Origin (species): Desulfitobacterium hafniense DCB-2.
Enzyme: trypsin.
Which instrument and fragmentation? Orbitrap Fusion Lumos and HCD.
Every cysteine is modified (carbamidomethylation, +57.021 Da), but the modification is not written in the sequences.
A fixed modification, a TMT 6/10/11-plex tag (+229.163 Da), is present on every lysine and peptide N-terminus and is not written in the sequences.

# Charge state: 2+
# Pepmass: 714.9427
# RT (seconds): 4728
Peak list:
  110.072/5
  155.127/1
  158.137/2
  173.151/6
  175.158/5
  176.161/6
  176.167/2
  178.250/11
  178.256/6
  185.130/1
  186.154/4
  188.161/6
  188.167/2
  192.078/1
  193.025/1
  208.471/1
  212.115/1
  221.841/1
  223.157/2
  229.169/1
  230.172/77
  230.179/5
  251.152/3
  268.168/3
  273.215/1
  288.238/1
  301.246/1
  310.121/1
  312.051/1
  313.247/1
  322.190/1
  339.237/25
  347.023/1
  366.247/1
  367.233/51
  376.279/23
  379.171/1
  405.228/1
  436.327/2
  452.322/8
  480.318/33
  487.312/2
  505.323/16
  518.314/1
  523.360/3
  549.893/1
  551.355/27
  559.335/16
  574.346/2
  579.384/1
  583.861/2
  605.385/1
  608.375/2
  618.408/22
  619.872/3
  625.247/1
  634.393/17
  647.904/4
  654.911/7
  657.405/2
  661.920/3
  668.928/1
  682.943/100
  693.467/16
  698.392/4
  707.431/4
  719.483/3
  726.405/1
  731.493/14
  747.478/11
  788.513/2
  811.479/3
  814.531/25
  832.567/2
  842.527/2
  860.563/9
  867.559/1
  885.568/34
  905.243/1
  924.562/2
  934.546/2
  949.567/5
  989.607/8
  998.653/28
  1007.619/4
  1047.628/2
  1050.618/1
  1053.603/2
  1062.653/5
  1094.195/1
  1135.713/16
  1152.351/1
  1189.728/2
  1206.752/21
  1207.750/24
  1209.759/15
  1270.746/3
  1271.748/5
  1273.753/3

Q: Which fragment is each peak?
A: y1 +K (376.279) | y2 +E (505.323) | y3 +L (618.408) | y4 +I (731.493) | y4²⁺ (366.247) | y6 +AM[Oxidation] (949.567) | y7 +L (1062.653) | b1 +H (367.233) | b2 +L (480.318) | b3 +A (551.355) | b4 +M[Oxidation] (698.392) | b5 +I (811.479) | b6 +L (924.562) | b7 +E (1053.603) | y2-H2O (487.312) | y5-CH4SO (814.531) | y6-CH4SO (885.568) | y7-CH4SO (998.653) | b4-CH4SO (634.393) | b5-CH4SO (747.478) | b6-CH4SO (860.563) | b7-CH4SO (989.607) | a1 (339.237) | a2 (452.322) | a3 (523.360) | p-CH4SO²⁺ (682.943) | immonium H (110.072) | cleaved tag (230.172)

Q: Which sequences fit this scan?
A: HLAM[Oxidation]ILEK (prob. 0.99)

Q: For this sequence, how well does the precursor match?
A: Calculated m/z 714.9361 implies an error of +9.3 ppm.

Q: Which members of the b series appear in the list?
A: b1, b2, b3, b4, b5, b6 and b7.

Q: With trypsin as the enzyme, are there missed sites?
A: Zero.